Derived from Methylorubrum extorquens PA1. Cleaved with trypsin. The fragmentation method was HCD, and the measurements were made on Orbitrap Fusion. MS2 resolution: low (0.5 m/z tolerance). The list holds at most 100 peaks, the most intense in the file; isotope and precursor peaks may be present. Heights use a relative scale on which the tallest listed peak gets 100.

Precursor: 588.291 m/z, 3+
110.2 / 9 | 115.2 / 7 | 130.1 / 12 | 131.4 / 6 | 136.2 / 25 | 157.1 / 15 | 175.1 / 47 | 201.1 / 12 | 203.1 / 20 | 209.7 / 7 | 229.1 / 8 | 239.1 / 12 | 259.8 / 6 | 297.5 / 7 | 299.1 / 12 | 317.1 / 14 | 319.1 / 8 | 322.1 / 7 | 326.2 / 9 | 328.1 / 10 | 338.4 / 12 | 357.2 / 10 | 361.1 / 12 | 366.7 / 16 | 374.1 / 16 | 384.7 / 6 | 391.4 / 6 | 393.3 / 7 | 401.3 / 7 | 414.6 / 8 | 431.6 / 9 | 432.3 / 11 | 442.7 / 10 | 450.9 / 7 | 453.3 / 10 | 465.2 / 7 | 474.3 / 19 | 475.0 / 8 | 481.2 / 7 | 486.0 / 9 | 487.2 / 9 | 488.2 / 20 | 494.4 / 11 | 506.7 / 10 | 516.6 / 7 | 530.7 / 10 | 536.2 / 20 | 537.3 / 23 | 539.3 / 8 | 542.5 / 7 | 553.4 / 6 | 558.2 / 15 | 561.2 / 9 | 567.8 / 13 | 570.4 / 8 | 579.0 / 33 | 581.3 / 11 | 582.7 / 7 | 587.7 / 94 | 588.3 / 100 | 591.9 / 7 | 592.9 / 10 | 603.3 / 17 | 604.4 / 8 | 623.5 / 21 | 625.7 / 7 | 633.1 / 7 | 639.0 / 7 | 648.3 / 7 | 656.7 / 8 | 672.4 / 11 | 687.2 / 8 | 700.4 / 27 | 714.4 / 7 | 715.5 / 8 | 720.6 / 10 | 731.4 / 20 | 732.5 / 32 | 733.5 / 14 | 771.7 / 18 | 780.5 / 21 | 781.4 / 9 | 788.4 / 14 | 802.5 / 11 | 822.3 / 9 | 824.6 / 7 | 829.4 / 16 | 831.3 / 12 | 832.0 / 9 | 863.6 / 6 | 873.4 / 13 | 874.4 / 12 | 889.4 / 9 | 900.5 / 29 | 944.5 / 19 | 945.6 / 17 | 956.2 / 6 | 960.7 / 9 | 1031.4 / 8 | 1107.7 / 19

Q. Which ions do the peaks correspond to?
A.
175.1 y1
537.3 y4
700.4 y5
829.4 y6
900.5 y7
450.9 y7++
1031.4 y8
239.1 b2
536.2 b5
732.5 b7
366.7 b7++
863.6 b8
432.3 b8++
157.1 y1-H2O
357.2 y3-NH3
714.4 b7-H2O
110.2 immonium H
136.2 immonium Y
733.5 b7 isotope

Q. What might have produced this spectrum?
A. THVPTPVMAEYYAQR [0.99]

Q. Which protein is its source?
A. Alkene reductase (KEC54_11700, A0A2N9AT55), residues 32 to 46 (shared; other genes: 1).

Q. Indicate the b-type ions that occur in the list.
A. b2, b5, b7 and b8.

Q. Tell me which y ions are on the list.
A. y1, y4, y5, y6, y7 and y8.

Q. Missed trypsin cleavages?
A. No.